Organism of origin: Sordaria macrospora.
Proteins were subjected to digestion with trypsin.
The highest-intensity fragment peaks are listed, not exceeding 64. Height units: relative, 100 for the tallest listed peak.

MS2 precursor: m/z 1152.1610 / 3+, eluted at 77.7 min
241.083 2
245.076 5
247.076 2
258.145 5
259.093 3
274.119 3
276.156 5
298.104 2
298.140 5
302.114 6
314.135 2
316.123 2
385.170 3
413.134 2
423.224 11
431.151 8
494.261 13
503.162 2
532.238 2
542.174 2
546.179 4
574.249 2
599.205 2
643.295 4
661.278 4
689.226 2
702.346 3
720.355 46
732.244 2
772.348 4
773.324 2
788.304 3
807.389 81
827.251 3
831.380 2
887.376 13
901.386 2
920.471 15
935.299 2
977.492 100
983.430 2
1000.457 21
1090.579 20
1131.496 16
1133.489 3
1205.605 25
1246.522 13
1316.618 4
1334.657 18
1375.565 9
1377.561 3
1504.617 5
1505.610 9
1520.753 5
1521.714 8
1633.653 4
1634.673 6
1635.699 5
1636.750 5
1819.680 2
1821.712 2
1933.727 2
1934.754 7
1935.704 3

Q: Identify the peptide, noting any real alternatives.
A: VKANDDEDIMDEEEGEDWEDIGISPEAFEK (almost certain, 98%)

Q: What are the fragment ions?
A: 977.492 -> y9 | 807.389 -> y7 | 720.355 -> y6 | 1205.605 -> y11 | 1000.457 -> b9 | 1090.579 -> y10 | 1334.657 -> y12 | 1131.496 -> b10 | 920.471 -> y8 | 494.261 -> y4 | 1246.522 -> b11 | 887.376 -> b8 | 423.224 -> y3 | 1505.610 -> b13 13C | 1375.565 -> b12 | 1934.754 -> b17 | 302.114 -> internal DW | 1504.617 -> b13 | 245.076 -> internal DE | 258.145 -> y2-H2O | 298.140 -> internal PEA | 276.156 -> y2 | 546.179 -> internal DWED | 1633.653 -> b14 | 772.348 -> b7 | 259.093 -> internal EE | 702.346 -> y6-H2O | 385.170 -> internal SPEA | 274.119 -> internal DW-CO | 983.430 -> b9-NH3 | 574.249 -> internal PEAFE | 503.162 -> internal DEEE | 314.135 -> internal SPE | 247.076 -> internal MD | 241.083 -> internal EE-H2O

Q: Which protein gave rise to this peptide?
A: Importin N-terminal domain-containing protein (SMACR_03371, A0A8S8ZXC8), residues 650 to 679.

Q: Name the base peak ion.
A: At m/z 977.492 the ion is y9, which denotes the last 9 residues (GISPEAFEK), charge 1+.

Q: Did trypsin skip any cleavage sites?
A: Missed after K2; count 1.

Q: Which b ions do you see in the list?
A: b7, b8, b9, b10, b11, b12, b13, b14 and b17.